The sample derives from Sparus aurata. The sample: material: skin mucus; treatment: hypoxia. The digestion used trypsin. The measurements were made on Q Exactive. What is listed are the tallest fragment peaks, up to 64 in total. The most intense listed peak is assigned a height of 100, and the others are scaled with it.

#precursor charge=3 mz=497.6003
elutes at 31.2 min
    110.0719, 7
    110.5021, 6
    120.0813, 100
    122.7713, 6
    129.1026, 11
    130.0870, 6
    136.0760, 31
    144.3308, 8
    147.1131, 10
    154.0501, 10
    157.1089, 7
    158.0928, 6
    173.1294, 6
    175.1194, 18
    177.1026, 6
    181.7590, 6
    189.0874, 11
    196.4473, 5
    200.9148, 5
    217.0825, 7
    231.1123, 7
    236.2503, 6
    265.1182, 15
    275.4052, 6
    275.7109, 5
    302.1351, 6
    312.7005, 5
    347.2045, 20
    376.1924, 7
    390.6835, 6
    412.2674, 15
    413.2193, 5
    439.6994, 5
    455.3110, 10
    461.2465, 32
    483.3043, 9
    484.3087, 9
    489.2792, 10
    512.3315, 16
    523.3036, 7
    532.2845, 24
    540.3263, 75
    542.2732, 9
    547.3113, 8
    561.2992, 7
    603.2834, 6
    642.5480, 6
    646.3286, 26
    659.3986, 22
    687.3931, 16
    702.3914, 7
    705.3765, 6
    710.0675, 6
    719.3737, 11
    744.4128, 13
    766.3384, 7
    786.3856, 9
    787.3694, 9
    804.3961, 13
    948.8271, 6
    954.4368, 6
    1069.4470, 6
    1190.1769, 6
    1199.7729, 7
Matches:
* RALAAGFGTNANATR | almost certain, 99%
Formula: C62H103N23O20; Theoretical neutral mass: 1489.7750 Da; Mass error: +2.7 ppm; Precursor neutral mass: 1489.779 Da; Order taken from the database: R1-A4, A13-T14
Peak labels: imm F (120.0813); b6 (540.3263); y4 (461.2465); y6 (646.3286); y5 (532.2845); a7 (659.3986); y3 (347.2045); y1 (175.1194); a6 (512.3315); b7 (687.3931); b4 (412.2674); b8 (744.4128); y8 (804.3961); a5 (455.3110); y8-18 (786.3856); y8-17 (787.3694); b5 (483.3043); b6-17 (523.3036); y1-18 (157.1089); y1-17 (158.0928)